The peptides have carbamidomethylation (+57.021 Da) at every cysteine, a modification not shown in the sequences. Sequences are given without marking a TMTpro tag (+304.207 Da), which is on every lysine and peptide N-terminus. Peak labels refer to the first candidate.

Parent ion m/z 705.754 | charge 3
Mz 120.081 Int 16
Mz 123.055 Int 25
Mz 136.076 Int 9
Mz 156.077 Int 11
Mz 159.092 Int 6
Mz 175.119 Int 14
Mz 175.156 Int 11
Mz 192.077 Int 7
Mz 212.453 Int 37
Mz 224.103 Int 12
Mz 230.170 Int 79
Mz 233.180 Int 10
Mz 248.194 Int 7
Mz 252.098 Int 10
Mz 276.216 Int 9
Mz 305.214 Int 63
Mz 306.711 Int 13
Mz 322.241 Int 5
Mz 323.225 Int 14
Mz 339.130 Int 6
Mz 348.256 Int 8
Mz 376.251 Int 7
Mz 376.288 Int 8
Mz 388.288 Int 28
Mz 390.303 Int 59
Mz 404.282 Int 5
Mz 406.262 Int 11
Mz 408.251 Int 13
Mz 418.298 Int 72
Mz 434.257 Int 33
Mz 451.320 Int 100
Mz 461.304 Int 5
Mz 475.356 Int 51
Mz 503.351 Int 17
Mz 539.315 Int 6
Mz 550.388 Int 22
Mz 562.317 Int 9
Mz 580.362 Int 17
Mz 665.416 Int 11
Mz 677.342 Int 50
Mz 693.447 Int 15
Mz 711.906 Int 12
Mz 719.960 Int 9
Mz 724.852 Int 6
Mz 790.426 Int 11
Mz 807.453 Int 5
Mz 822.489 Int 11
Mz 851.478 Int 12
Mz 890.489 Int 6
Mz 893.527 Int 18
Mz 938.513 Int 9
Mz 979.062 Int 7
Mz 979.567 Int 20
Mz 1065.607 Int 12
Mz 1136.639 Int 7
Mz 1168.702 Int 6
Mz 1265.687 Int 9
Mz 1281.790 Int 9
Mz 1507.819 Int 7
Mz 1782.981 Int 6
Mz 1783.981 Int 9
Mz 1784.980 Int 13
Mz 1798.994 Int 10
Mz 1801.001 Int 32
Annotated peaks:
451.32	y1 +K
580.36	y2 +E
693.45	y3 +I
822.49	y4 +E
893.53	y5 +A
719.96	y7 2+ +LK
434.26	b1 +E
562.32	b2 +Q
677.34	b3 +D
790.43	b4 +L
711.91	b7 2+ +KAE
406.26	a1
305.21	whole tag
Best match: EQDLKAEIEK
Posterior probability: 99%
Modified residues: only the fixed ones
Monoisotopic mass: 2114.2405 Da
Backbone bonds with an ion: 9 of 9
Order taken from the database: none

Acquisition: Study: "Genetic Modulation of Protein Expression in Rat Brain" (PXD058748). The sample derives from Rattus norvegicus. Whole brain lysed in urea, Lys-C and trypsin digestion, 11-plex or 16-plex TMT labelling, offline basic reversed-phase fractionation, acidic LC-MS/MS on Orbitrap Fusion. Conditions of this sample: material: whole brain. The digesting enzyme was trypsin. Fragment spectra were generated by HCD and measured on Orbitrap Fusion.